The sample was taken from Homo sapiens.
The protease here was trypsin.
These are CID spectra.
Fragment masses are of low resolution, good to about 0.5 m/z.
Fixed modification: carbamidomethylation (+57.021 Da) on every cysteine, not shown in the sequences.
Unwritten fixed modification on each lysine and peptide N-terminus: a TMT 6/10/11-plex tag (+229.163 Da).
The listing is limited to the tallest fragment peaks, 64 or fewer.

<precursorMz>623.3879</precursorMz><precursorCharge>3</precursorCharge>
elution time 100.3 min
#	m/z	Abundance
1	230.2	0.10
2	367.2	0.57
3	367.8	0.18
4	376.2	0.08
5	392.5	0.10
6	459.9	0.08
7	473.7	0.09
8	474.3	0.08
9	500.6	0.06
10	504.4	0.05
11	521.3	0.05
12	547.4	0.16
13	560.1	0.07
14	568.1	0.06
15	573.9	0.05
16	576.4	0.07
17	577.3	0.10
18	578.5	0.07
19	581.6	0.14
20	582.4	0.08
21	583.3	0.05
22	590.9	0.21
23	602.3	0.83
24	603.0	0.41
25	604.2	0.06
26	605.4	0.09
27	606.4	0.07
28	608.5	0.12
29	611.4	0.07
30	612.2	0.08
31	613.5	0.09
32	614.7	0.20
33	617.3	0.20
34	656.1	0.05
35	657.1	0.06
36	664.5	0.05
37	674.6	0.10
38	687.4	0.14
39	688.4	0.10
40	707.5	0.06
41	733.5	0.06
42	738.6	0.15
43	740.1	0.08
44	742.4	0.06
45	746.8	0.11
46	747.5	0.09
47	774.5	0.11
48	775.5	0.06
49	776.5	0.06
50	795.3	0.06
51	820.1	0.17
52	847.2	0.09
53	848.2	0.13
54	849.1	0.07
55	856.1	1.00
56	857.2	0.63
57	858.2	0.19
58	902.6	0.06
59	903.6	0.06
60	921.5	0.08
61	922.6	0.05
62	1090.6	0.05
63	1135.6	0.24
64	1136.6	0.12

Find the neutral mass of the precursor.
1867.142 Da, i.e. (m/z − 1.00728) × 3.

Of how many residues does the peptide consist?
It has 10 residues.

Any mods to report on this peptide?
No, nothing to report.

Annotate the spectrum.
y1 +K	376.2
y2 +K	733.5
y2^2	367.2
y6^2	581.6
y8^2 +SV	674.6
y9^2 +Q	738.6
b2 +YQ	521.3
b4 +SV	707.5
b8	1135.6
b9^2 +K	746.8
precursor-H2O^3	617.3
b8 13C	1136.6

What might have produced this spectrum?
YQSVSLLDKK
Estimated probability: 0.99
Runners-up: -